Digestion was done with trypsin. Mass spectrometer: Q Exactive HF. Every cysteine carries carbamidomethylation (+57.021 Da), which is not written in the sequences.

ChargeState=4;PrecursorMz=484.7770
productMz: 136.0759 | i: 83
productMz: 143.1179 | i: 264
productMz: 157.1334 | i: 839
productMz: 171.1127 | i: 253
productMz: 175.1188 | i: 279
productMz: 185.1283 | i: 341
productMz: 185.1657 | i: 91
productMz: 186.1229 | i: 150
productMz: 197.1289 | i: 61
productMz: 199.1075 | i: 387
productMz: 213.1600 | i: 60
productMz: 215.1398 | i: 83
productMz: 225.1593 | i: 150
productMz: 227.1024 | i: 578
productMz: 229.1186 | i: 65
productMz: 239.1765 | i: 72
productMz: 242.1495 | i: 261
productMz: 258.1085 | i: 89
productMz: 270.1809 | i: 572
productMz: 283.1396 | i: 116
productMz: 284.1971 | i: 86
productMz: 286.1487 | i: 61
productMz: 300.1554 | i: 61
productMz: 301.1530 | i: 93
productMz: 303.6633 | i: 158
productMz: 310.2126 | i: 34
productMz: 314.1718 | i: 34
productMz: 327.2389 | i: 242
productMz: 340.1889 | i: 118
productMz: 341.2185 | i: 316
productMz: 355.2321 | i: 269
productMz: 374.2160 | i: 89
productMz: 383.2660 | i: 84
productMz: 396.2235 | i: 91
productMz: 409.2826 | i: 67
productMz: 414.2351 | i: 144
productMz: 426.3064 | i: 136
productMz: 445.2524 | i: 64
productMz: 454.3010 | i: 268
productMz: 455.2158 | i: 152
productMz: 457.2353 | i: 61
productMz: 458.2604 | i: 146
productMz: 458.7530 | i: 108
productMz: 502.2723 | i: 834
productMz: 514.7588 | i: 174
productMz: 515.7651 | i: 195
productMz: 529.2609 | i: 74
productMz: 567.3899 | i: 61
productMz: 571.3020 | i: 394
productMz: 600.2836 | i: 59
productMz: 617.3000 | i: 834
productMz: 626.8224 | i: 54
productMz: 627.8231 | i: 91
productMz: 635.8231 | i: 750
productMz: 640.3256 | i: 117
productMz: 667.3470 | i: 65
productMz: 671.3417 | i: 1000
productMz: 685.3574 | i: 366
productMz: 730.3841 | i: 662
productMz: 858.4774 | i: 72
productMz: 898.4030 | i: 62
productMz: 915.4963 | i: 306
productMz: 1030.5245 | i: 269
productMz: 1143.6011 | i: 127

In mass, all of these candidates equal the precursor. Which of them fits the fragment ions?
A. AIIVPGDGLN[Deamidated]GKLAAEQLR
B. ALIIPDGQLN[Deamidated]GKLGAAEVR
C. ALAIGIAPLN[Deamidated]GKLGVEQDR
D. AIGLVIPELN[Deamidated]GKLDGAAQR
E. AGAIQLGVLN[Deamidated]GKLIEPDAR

D, which is AIGLVIPELN[Deamidated]GKLDGAAQR.

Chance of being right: 99%
Peaks accounted for: 143.1179 int. IG-28; 157.1334 a2; 171.1127 int. IG; 175.1188 y1; 185.1283 b2; 185.1657 int. LV-28; 186.1229 int. GK; 199.1075 int. PE-28; 213.1600 int. LV; 227.1024 int. PE; 229.1186 int. LN[Deamidated]; 242.1495 b3; 270.1809 int. GLV; 284.1971 int. IGL; 286.1487 y2-17; 310.2126 int. VIP; 327.2389 a4; 340.1889 int. IPE; 355.2321 b4; 374.2160 y3; 383.2660 int. IGLV; 414.2351 int. LN[Deamidated]GK; 426.3064 a5; 445.2524 y4; 454.3010 b5; 455.2158 int. PELN[Deamidated]; 457.2353 y13(3+); 458.2604 y9(2+); 502.2723 y5; 515.7651 y10(2+); 567.3899 b6; 617.3000 y6; 627.8231 y12-18(2+); 640.3256 int. PELN[Deamidated]GK; 685.3574 y13(2+); 730.3841 y7; 858.4774 y8; 915.4963 y9; 1030.5245 y10; 1143.6011 y11